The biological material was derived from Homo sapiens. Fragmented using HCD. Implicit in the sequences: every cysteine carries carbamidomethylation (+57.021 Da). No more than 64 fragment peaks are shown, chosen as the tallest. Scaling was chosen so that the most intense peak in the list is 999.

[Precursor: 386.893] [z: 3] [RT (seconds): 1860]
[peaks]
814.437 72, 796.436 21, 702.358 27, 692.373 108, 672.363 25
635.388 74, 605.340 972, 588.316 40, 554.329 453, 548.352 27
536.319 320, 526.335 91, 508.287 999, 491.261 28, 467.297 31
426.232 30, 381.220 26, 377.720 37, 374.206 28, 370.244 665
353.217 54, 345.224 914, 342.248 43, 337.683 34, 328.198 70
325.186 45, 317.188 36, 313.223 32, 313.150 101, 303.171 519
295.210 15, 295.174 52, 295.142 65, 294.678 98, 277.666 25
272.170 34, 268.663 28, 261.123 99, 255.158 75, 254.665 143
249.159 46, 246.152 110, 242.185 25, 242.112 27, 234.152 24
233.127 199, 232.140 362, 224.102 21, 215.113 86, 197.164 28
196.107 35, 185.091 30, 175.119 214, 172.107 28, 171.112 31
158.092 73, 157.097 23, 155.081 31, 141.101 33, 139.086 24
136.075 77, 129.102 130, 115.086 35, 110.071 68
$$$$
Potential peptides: {"KLAGPSPYLGR": "99%"}
Molecular formula: C53H87N15O14
Theoretical neutral mass: 1157.6557 Da
Explained intensity: 85%
Bonds covered: 9 of 10
From protein: Endonuclease/exonuclease/phosphatase family domain-containing protein 1 (EEPD1, Q7L9B9)
Protein's organism: Homo sapiens
Fragment annotation: 508.287 is y4 | 605.340 is y5 | 345.224 is y3 | 370.244 is b4 | 303.171 is y5++ | 554.329 is b6 | 232.140 is y2 | 536.319 is b6-H2O | 175.119 is y1 | 233.127 is int. PY-CO | 692.373 is y6 | 313.150 is int. AGPS | 261.123 is int. PY | 526.335 is a6 | 215.113 is y2-NH3 | 136.075 is immonium Y | 158.092 is y1-NH3 | 814.437 is b8 | 328.198 is y3-NH3 | 353.217 is b4-NH3 | 342.248 is a4 | 588.316 is y5-NH3 | 317.188 is b7-H2O++ | 337.683 is y6-H2O++ | 313.223 is b3 | 467.297 is b5 | 155.081 is int. GP | 171.112 is int. LG | 185.091 is int. PS | 268.663 is b6-H2O++ | 491.261 is y4-NH3 | 374.206 is int. PYL | 242.112 is int. GPS | 381.220 is prec-NH3+++ | 242.185 is b2 | 277.666 is b6++ | 234.152 is b5++ | 157.097 is int. PS-CO | 796.436 is b8-H2O | 224.102 is int. GPS-H2O | 295.210 is b3-H2O